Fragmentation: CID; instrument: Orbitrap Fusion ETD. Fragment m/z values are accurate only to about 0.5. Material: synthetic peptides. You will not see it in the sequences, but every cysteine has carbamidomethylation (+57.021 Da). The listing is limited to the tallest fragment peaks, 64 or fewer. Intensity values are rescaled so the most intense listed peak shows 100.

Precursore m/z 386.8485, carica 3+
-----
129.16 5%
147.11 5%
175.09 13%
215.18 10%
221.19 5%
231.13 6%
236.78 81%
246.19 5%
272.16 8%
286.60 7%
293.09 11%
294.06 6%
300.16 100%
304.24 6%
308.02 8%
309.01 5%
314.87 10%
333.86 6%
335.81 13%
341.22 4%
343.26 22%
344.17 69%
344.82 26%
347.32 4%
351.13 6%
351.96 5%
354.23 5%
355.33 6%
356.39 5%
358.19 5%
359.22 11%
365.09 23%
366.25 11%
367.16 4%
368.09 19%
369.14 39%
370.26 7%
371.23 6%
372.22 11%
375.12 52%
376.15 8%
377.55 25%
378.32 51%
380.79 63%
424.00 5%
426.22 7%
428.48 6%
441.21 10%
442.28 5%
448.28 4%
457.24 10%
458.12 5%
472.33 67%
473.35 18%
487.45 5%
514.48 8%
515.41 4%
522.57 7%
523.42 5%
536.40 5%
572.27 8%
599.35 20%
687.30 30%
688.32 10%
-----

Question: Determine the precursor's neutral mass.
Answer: First m/z − 1.00728, then × 3: 1157.524 Da.

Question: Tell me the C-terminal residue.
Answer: Arginine, written R.

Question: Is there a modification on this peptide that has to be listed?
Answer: No reportable modification.

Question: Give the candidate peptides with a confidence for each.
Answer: RWNDDPEAR
Posterior probability: 0.99
Other contenders: none

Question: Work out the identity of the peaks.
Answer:
m/z 129.16: a(1)
m/z 175.09: y(1)
m/z 236.78: y(4)(2+)
m/z 246.19: y(2)
m/z 343.26: b(2)
m/z 344.17: b(5)(2+)
m/z 375.12: y(3)
m/z 376.15: y(3) 13C
m/z 380.79: p-18(3+)
m/z 457.24: b(3) or b(7)(2+)
m/z 472.33: y(4)
m/z 473.35: y(4) 13C
m/z 572.27: b(4)
m/z 687.30: b(5)
m/z 688.32: b(5) 13C

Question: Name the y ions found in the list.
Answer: y1, y2, y3 and y4.

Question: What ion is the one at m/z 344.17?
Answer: The peak at m/z 344.17 belongs to b(5)(2+), i.e. the first 5 residues (RWNDD), charge 2+.

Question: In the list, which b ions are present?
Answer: b2, b4 and b5.